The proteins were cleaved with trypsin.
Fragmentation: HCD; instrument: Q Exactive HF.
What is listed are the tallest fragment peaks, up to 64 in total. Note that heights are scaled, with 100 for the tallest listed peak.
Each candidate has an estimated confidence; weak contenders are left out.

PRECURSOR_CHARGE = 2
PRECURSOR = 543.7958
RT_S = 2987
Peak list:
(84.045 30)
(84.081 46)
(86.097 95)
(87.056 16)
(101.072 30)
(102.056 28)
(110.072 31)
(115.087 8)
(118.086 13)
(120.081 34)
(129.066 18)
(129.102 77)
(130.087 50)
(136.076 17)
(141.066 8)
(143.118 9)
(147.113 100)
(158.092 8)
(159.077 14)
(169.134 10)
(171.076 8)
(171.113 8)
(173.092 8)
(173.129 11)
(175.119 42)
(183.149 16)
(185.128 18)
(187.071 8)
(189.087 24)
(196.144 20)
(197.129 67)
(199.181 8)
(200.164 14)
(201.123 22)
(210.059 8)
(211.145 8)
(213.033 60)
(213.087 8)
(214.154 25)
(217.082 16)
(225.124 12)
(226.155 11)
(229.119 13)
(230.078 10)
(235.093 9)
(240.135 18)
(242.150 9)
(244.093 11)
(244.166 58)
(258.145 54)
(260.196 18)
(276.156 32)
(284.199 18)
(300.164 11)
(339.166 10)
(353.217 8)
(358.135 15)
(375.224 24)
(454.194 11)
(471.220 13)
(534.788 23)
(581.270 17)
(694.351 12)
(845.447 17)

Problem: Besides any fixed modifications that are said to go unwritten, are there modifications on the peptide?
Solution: Modifications to report: none.

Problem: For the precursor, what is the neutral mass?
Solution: Take the m/z, subtract 1.00728, multiply what remains by 2, and you get 1085.577 Da.

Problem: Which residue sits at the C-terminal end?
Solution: K, lysine.

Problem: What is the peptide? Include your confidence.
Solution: QLNDQLVEK
Probability correct: 0.99

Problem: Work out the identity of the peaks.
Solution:
- 147.11: y1 +K
- 276.16: y2 +E
- 375.22: y3 +V
- 242.15: b2 +QL
- 471.22: b4 +ND
- 129.10: y1-H2O
- 130.09: y1-NH3
- 258.15: y2-H2O
- 225.12: b2-NH3
- 339.17: b3-NH3
- 454.19: b4-NH3
- 581.27: b5-H2O
- 694.35: b6-H2O
- 101.07: a1
- 214.15: a2
- 534.79: p-H2O^2+
- 358.14: int NDQ
- 84.05: immonium E-H2O
- 84.08: immonium K-NH3
- 86.10: immonium L/I
- 87.06: immonium N
- 102.06: immonium E